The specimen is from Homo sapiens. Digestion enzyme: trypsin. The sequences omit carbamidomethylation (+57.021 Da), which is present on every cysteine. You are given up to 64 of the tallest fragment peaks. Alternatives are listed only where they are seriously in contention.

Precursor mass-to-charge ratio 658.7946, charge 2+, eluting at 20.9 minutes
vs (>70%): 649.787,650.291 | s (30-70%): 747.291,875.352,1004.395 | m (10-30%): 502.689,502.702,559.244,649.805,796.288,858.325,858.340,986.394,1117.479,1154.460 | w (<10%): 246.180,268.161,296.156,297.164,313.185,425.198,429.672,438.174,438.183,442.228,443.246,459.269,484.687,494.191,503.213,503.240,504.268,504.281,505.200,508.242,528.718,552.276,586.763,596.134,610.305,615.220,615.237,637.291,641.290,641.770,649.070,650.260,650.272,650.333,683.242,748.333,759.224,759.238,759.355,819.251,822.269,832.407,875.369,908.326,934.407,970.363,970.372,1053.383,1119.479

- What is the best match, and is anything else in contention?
  1. QALEQY(ph)EEVK | 0.99

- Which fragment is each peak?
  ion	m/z
y2	246.180
y4	504.268
y5	747.291
y6	875.352
y6²⁺	438.183
y7	1004.395
y7²⁺	502.702
y8	1117.479
y8²⁺	559.244
b3	313.185
b4	442.228
y6-NH3	858.325
y6-NH3²⁺	429.672
y7-H2O	986.394
y7-NH3²⁺	494.191
b3-NH3	296.156
b4-NH3	425.198
b5-H2O	552.276
b6-NH3	796.288
b8-H2O	1053.383
p-H2O²⁺	649.787
p-NH3²⁺	650.272

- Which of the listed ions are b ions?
  b3 and b4.

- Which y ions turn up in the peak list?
  y2, y4, y5, y6, y7 and y8.